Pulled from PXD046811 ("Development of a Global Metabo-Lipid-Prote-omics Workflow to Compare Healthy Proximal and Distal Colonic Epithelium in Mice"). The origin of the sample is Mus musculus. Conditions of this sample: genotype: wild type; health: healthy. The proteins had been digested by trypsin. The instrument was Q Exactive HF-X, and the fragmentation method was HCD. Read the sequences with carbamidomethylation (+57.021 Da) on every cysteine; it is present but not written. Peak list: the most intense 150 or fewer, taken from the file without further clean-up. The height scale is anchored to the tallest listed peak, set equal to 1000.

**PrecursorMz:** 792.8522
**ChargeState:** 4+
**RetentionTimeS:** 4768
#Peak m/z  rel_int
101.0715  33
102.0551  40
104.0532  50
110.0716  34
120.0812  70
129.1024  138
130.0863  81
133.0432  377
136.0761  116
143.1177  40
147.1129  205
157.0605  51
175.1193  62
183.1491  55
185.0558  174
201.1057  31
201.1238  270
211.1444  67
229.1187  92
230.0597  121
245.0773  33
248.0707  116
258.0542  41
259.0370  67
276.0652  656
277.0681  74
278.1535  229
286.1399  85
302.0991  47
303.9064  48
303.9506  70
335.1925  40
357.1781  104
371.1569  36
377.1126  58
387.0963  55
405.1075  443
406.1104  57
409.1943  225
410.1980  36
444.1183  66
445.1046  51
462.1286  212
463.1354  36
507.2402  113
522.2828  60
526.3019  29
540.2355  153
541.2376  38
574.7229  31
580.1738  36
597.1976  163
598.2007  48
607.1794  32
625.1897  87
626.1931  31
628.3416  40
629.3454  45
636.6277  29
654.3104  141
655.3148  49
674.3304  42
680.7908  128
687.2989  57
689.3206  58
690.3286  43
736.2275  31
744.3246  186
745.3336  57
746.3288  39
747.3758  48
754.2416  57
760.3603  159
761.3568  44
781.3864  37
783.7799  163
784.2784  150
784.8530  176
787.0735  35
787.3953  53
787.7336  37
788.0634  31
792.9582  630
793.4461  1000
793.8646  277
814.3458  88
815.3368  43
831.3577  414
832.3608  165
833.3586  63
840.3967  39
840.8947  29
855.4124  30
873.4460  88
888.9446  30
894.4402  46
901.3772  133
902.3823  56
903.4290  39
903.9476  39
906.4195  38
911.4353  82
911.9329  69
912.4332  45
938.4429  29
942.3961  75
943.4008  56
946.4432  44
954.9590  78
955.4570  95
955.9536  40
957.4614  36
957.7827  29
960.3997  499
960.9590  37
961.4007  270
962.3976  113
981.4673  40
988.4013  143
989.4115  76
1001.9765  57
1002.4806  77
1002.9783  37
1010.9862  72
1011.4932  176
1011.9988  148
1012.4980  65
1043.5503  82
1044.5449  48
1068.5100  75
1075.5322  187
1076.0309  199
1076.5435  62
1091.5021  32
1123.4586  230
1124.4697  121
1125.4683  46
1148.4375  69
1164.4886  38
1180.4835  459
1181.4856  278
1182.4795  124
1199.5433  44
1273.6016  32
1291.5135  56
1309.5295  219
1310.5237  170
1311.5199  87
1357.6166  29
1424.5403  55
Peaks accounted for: 147.11 y1 +K, 335.19 y3 +ST, 507.24 y5 +GD, 654.31 y6 +F, 814.35 y7 +C, 901.38 y8 +S, 988.40 y9 +S, 1148.44 y10 +C, 574.72 y10^2, 211.14 b2 +LP, 1010.99 b17^2, 674.33 b17^3, 129.10 y1-H2O, 130.09 y1-NH3, 894.44 b15-NH3^2, 1001.98 b17-H2O^2, 1002.48 b17-NH3^2, 183.15 a2, 102.06 imm(E), 104.05 imm(M), 110.07 imm(H), 120.08 imm(F), 133.04 imm(C(cam)), 136.08 imm(Y), 655.31 y6+i, 902.38 y8+i, 989.41 y9+i, 1002.98 b17-NH3^2+i
Assignment: LPMPYLKDELHHSGWN(deam)TCSSCFGDSTK - 0.65; or something else - 0.35